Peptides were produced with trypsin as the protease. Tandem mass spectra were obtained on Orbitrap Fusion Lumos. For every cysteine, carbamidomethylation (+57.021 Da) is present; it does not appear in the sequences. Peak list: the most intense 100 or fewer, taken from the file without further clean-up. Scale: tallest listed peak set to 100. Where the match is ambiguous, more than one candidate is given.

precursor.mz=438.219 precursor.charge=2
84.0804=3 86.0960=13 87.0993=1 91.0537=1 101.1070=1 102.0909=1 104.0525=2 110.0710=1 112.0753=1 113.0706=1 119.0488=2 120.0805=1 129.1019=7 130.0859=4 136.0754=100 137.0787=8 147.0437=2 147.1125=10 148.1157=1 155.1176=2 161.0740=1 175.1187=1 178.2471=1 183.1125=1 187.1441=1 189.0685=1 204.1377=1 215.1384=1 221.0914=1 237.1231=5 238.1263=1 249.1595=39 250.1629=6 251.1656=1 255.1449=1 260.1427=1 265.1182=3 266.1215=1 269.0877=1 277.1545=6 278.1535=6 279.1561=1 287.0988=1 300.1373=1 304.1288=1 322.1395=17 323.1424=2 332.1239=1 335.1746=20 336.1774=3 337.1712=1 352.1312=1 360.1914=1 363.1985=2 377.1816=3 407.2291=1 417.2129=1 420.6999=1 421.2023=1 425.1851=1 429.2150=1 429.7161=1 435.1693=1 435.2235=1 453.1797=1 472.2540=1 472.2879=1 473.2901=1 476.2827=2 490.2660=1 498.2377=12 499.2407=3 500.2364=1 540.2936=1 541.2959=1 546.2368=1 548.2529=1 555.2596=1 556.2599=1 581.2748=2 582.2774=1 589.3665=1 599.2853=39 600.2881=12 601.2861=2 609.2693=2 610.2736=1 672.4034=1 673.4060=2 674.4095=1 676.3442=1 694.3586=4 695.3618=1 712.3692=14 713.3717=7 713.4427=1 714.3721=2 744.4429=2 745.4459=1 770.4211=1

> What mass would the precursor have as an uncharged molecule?
Neutral mass = 2 × (m/z − 1.00728) = 874.423 Da.

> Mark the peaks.
y1 = 147.1125, y2 = 278.1535, y3 = 335.1746, y4 = 498.2377, y5 = 599.2853, y6 = 712.3692, b2 = 277.1545, y1-H2O = 129.1019, y1-NH3 = 130.0859, y2-H2O = 260.1427, y5-H2O = 581.2748, y6-H2O = 694.3586, b3-H2O = 360.1914, a2 = 249.1595, precursor-H2O^2+ = 429.2150, internal GM-CO = 161.0740, internal LT-CO = 187.1441, internal GM = 189.0685, internal LT = 215.1384, internal YG = 221.0914, internal TY-CO = 237.1231, internal TY = 265.1182, internal TYG-H2O = 304.1288, internal TYG = 322.1395, internal YGM = 352.1312, internal LTYG = 435.2235, internal TYGM = 453.1797, immonium K-NH3 = 84.0804, immonium L/I = 86.0960, immonium K = 101.1070, immonium M = 104.0525, immonium Y = 136.0754, immonium L/I isotope = 87.0993, immonium Y isotope = 137.0787, y1 isotope = 148.1157, internal TY-CO isotope = 238.1263, a2 isotope = 250.1629, a2 2nd isotope = 251.1656, internal TY isotope = 266.1215, y2 isotope = 279.1561, internal TYG isotope = 323.1424, y3 isotope = 336.1774, precursor-H2O^2+ isotope = 429.7161, y4 isotope = 499.2407, y5-H2O isotope = 582.2774, y5 isotope = 600.2881, y5 2nd isotope = 601.2861, y6-H2O isotope = 695.3618, y6 isotope = 713.3717, y6 2nd isotope = 714.3721

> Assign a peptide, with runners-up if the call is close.
YLTYGMK (99%)